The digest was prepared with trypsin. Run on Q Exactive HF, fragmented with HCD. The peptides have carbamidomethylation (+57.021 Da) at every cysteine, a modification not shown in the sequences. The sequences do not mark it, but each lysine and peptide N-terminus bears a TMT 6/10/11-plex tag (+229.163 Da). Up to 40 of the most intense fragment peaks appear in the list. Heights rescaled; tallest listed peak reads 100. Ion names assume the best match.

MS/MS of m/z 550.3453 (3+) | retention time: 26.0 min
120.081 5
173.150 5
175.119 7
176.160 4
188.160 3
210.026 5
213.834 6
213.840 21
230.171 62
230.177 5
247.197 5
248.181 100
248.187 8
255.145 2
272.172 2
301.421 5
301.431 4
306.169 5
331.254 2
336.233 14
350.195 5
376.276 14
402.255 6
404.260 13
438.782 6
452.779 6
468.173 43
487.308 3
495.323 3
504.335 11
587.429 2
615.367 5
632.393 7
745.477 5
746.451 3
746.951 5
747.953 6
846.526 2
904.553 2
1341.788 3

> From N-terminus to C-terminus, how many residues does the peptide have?
The peptide is 8 residues long.

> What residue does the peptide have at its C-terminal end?
Lysine, written K.

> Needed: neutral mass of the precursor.
The expression (m/z − 1.00728) × 3 evaluates to 1648.014 Da.

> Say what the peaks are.
230.171 (tag ion), 376.276 (y1), 402.255 (b3 2+), 452.779 (b4 2+), 487.308 (y2-NH3), 504.335 (y2), 587.429 (b1), 615.367 (y3-NH3), 632.393 (y3), 745.477 (y4), 846.526 (y5), 904.553 (b4)

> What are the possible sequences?
1) KSETLQQK (99%)

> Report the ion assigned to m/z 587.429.
m/z 587.429 is due to b1, that is, the first residue (K), charge 1+.